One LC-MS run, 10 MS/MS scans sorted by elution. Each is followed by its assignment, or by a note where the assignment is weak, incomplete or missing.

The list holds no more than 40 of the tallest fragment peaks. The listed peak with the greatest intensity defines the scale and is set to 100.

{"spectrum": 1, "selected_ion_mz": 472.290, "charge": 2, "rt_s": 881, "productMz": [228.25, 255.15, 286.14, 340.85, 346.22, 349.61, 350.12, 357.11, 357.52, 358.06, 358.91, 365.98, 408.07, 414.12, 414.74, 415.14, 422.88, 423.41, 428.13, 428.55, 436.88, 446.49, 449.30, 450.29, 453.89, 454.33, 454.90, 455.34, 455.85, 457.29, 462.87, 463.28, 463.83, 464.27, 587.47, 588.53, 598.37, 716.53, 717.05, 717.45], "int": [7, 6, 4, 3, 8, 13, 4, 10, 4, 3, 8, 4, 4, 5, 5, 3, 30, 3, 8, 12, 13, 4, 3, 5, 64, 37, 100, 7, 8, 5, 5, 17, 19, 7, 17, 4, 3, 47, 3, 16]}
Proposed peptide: VKEIKNGR, 45% or VKELKNGR, 45%
I/L variants: identical fragment masses.
Precursor neutral mass: 942.565 Da
Interpreted peaks (first sequence): 716.53 [y6], 422.88 [y7(2+)], 587.47 [y5], 463.28 [precursor-18(2+)], 357.11 [b3 or b6(2+)], 358.91 [y6(2+)], 346.22 [y3], 228.25 [b2], 457.29 [y4-17], 588.53 [y5 13C], 598.37 [b5]

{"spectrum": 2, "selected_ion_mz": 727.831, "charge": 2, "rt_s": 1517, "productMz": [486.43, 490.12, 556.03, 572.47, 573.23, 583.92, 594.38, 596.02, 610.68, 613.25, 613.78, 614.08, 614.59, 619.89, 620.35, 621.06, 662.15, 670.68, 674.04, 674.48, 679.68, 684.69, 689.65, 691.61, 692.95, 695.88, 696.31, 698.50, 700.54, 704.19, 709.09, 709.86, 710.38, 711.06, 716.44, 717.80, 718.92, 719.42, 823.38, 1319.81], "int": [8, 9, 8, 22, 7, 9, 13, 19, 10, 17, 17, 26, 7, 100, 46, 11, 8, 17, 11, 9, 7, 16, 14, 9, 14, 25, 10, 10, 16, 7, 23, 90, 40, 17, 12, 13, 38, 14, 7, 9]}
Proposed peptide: SEPNSSFAGSTSQR, 60%
Precursor neutral mass: 1453.647 Da
Interpreted peaks: 619.89 [y12(2+)], 718.92 [precursor-18(2+)]

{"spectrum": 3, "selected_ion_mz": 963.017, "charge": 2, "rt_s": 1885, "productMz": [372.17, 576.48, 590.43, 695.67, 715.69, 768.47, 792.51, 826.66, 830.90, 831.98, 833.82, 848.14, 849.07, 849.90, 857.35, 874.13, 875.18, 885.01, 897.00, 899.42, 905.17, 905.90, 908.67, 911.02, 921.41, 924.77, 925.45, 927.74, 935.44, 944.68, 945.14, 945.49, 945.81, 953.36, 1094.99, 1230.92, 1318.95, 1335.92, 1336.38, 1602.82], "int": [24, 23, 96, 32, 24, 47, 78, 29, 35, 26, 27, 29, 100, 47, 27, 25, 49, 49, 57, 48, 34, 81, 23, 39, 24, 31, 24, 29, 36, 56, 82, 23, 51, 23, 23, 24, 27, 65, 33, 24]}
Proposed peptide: ARIQLIPQNEGDASKER, 90%
Theoretical neutral mass: 1924.0126 Da
Explained intensity: 22%
Precursor neutral mass: 1924.019 Da
Interpreted peaks: 590.43 [y5], 792.51 [b7], 1335.92 [b12], 695.67 [b6], 927.74 [y16(2+)], 1318.95 [b12-17], 1230.92 [y11]

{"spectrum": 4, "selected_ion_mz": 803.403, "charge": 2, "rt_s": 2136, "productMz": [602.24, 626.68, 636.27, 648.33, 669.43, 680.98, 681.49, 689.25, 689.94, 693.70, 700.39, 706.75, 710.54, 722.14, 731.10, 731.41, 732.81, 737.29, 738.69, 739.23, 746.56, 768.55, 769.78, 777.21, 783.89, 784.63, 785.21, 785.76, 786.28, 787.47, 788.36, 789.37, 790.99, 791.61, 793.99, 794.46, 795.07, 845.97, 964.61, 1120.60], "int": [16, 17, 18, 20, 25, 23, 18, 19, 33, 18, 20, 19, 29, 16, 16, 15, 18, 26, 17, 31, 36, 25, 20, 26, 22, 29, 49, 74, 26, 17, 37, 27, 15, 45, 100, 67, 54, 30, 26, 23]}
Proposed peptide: EKLDGVVVNGSMDSR, 60%
Precursor neutral mass: 1604.791 Da
Interpreted peaks: 793.99 [precursor-18(2+)], 739.23 [y14(2+)], 964.61 [y9], 1120.60 [y11]

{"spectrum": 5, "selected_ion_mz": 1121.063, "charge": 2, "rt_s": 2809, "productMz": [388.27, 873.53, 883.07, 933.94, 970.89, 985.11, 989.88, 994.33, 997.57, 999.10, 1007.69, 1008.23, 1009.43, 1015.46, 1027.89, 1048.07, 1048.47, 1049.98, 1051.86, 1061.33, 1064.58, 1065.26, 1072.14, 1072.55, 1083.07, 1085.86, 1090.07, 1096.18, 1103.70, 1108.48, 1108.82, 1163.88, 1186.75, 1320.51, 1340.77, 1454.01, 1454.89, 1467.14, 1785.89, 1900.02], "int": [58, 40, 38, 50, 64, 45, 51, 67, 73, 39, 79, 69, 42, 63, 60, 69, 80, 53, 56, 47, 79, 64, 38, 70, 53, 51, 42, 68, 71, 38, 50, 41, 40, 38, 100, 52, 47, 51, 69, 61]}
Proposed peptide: VPFISEDIALEC(cam)EGKDKYK, 90%
Theoretical neutral mass: 2240.1035 Da
Explained intensity: 17%
Species: Arabidopsis thaliana
Precursor neutral mass: 2240.111 Da
Interpreted peaks: 1340.77 [y11], 1048.47 [b18(2+)], 1027.89 [y8], 1454.01 [y12], 1085.86 [b10], 1454.89 [y12 13C]

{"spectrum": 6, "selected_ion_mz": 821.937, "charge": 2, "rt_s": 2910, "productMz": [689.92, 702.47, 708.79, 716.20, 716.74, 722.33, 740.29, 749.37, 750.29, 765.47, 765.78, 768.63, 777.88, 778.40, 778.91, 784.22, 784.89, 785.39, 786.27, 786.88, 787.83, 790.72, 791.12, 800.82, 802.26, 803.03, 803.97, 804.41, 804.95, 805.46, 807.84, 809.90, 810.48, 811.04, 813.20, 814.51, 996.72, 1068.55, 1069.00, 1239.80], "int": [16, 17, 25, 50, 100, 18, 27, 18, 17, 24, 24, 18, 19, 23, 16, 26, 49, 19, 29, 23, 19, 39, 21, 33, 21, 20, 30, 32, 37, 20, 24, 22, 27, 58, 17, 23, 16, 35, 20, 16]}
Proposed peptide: AKFGENAFLNIYQK, 90%
Theoretical neutral mass: 1641.8515 Da
Explained intensity: 8%
Precursor neutral mass: 1641.859 Da
Interpreted peaks: 778.40 [y6], 722.33 [y12(2+)], 813.20 [precursor-18(2+)], 1239.80 [y10], 996.72 [y8]

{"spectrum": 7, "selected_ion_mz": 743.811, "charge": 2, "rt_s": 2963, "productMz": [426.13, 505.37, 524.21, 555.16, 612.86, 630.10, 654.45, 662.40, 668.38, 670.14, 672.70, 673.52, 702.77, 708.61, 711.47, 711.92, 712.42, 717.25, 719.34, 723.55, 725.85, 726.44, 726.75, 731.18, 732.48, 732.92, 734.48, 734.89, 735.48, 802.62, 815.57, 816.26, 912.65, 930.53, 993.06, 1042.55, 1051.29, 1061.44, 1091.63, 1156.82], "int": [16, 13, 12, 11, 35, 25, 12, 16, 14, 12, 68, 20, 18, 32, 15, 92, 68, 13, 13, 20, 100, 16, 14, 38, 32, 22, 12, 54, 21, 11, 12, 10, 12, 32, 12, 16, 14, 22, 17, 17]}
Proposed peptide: M(ox)DYMDFIQDHR, 99%
Theoretical neutral mass: 1485.6017 Da
Explained intensity: 19%
Precursor neutral mass: 1485.607 Da
Interpreted peaks: 734.89 [precursor-18(2+)], 612.86 [y9(2+)], 930.53 [y7], 1061.44 [y8], 426.13 [b3], 668.38 [y5], 815.57 [y6], 555.16 [y4]

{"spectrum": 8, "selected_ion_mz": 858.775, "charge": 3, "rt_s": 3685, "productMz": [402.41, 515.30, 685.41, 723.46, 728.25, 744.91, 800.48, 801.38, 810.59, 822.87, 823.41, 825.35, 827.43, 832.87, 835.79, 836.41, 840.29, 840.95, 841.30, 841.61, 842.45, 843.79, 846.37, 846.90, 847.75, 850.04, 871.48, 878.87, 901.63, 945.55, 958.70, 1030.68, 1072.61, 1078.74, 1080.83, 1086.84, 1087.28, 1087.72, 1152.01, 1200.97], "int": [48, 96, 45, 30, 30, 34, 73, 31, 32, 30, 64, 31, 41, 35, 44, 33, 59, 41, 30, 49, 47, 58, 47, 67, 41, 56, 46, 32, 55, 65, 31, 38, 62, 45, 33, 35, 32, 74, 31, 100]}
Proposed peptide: KMELSQAIVNMEQGGSADGLLQVR, 90%
Theoretical neutral mass: 2573.2942 Da
Explained intensity: 39%
Precursor neutral mass: 2573.303 Da
Interpreted peaks: 1200.97 [b23(2+)], 515.30 [y4], 800.48 [y7], 945.55 [b18(2+)], 1072.61 [y11], 901.63 [b8], 402.41 [y3], 871.48 [y8], 685.41 [y6], 1030.68 [b20(2+)], 1087.28 [b21(2+)], 801.38 [y7 13C], 958.70 [y9]

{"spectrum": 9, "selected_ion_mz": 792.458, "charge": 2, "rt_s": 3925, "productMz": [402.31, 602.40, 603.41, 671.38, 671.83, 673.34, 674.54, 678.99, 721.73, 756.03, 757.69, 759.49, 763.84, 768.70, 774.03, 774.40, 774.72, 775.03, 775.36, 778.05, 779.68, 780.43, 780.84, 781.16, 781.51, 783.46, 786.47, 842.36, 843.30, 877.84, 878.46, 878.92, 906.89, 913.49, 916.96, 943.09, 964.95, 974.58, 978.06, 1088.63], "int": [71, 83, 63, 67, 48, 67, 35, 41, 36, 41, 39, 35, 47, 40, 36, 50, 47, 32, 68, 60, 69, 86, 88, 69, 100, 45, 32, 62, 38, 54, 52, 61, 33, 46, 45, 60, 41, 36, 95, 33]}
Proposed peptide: LEWEIDPSKLIIK, 60%
Precursor neutral mass: 1582.901 Da
Interpreted peaks: 671.38 [b5], 913.49 [y8], 783.46 [precursor-18(2+)], 786.47 [b6]

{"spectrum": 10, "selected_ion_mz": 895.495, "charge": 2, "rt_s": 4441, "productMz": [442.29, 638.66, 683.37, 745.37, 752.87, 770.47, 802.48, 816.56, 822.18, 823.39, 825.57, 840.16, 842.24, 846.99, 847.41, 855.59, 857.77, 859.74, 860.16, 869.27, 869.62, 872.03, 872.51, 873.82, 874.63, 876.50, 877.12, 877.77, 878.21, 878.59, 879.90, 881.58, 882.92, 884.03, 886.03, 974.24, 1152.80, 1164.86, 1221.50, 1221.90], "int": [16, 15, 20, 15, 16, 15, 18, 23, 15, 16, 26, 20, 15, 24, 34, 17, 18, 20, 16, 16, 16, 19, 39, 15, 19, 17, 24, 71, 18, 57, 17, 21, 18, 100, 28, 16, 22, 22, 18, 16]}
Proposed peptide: DAVAVIGGPWWPVPLGR, 90%
Theoretical neutral mass: 1788.9675 Da
Explained intensity: 14%
Precursor neutral mass: 1788.975 Da
Interpreted peaks: 1164.86 [y10], 1152.80 [b11], 683.37 [b8], 802.48 [y15(2+)], 1221.90 [y11], 442.29 [y4], 638.66 [y6]

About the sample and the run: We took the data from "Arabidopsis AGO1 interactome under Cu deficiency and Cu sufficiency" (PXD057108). This sample is of Arabidopsis thaliana origin. The study searches for proteins interacting with ARGONAUTE 1 (AGO1) in Arabidopsis seedlings grown under copper deficiency or copper sufficiency. Twin-Strep-tagged AGO1 complexes from independent transgenic lines were affinity purified and identified by tandem MS, with a TST-GFP line as a control for nonspecific binding. Sample details: strain: Col-0; material: seedlings; time: 12 days growth; extract: Strep-Tactin affinity purification of TST-AGO1 complexes. Proteins were digested with trypsin. The measurements used Orbitrap Fusion as the mass spectrometer and CID for fragmentation. Low-resolution MS/MS; allow 0.5 m/z on fragment masses.